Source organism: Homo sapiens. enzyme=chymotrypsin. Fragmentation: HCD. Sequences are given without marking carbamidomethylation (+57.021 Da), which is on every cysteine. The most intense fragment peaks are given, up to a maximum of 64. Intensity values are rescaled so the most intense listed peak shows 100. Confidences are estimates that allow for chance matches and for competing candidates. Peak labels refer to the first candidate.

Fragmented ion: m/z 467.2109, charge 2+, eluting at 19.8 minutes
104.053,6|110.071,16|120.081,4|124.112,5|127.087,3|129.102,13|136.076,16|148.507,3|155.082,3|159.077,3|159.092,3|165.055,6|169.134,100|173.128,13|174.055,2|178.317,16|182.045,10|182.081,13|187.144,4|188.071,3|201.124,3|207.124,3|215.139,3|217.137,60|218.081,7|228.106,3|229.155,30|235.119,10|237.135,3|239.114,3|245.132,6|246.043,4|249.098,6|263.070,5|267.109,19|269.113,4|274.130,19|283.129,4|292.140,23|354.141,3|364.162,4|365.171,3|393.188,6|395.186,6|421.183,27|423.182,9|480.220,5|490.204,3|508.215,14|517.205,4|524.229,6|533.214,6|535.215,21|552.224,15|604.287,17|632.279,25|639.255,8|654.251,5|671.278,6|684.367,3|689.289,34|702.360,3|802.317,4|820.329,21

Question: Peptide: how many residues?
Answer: The peptide is 8 residues long.

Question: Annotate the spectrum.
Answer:
- 104.053: M immonium
- 110.071: H immonium
- 136.076: Y immonium
- 182.081: y1
- 217.137: a2
- 245.132: b2
- 269.113: y2
- 292.140: internal-GPH
- 354.141: internal-HES
- 364.162: internal-PHE
- 421.183: internal-GPHE
- 423.182: internal-MGPH
- 517.205: y4-H2O
- 535.215: y4
- 671.278: y6-H2O
- 689.289: y6
- 802.317: y7-H2O
- 820.329: y7

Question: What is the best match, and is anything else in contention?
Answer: LMGPHESY
Probability correct: 99%

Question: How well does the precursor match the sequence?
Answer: Expected m/z 467.2104; deviation +1.1 ppm.

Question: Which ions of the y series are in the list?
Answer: y1, y2, y4, y6 and y7.